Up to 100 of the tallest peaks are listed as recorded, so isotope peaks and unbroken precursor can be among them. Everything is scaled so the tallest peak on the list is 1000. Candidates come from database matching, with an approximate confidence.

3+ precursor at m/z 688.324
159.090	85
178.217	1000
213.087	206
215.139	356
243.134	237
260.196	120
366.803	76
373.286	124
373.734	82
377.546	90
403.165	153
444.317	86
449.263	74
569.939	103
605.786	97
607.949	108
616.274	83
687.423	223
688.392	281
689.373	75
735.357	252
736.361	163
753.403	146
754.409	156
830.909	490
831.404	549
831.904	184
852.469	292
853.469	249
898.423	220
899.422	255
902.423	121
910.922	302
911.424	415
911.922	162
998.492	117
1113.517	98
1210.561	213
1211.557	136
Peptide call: LEC(cam)PETDC(cam)EK(gg)GWALLK (fairly high)
Calculated monoisotopic mass: 2061.9500 Da
Share of listed intensity explained: 41%
Backbone bonds with an ion: 5 of 15
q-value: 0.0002
Neutral mass: 2061.950 Da
Labelled peaks:
- immonium W, 159.090
- a2, 215.139
- b2, 243.134
- y2, 260.196
- y3, 373.286
- b3, 403.165
- y4, 444.317
- y13²⁺, 830.909
- y13²⁺ iso1, 831.404
- y13²⁺ iso2, 831.904
- y14-NH3²⁺, 902.423
- y14²⁺, 910.922
- y14²⁺ iso1, 911.424
- y14²⁺ iso2, 911.922

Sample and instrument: In terms of species, the sample is from Homo sapiens. Experimental condition: strain: HEK293T; material: cells; extract: K-ε-GG ubiquitin remnant peptide enrichment. Digestion of the proteins employed trypsin. Recorded with HCD fragmentation (instrument: Orbitrap Fusion Lumos).